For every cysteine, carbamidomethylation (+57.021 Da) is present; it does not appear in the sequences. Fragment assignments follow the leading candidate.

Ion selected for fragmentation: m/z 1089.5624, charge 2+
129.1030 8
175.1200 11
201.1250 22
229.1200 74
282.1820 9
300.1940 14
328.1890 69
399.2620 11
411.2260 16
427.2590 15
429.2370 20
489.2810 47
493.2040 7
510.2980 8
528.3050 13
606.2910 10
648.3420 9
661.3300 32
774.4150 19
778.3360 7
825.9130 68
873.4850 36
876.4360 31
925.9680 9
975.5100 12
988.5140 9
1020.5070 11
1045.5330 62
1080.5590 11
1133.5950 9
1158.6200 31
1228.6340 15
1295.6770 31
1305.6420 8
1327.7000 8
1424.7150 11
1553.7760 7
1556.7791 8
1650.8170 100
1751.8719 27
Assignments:
y1: 175.1200
y4: 489.2810
y6: 661.3300
y7: 774.4150
y8: 873.4850
y9: 988.5140
y10: 1045.5330
y11: 1158.6200
y12: 1295.6770
y12++: 648.3420
y13: 1424.7150
y14: 1553.7760
y15: 1650.8170
y15++: 825.9130
y16: 1751.8719
y16++: 876.4360
y17++: 925.9680
y18++: 975.5100
b2: 229.1200
b3: 328.1890
b4: 427.2590
b5: 528.3050
b9: 1020.5070
b10: 1133.5950
b12: 1305.6420
b5-H2O: 510.2980
a2: 201.1250
a3: 300.1940
a4: 399.2620
p-H2O++: 1080.5590
internal EVVT: 429.2370
internal PEEH: 493.2040
internal PEEHL: 606.2910
Candidates:
- VEVVTPEEHLGDVIGDLNSR (0.99)
Mods: none; Elemental formula: C93H152N26O34; Precursor mass error: +6.3 ppm; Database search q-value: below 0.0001; Order not shown by the fragments: V1-E2, G15-D16, L17-S19

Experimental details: The sample material stems from Arabidopsis thaliana. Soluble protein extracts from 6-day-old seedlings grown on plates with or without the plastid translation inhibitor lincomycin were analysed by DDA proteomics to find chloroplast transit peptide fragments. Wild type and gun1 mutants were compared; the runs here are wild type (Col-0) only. The sample: strain: Col-0; genotype: wild type; material: seedlings (cotyledons); treatment: lincomycin; time: 6 days after sowing; extract: soluble protein fraction. The proteins had been digested by trypsin. Analysis was carried out on Q Exactive.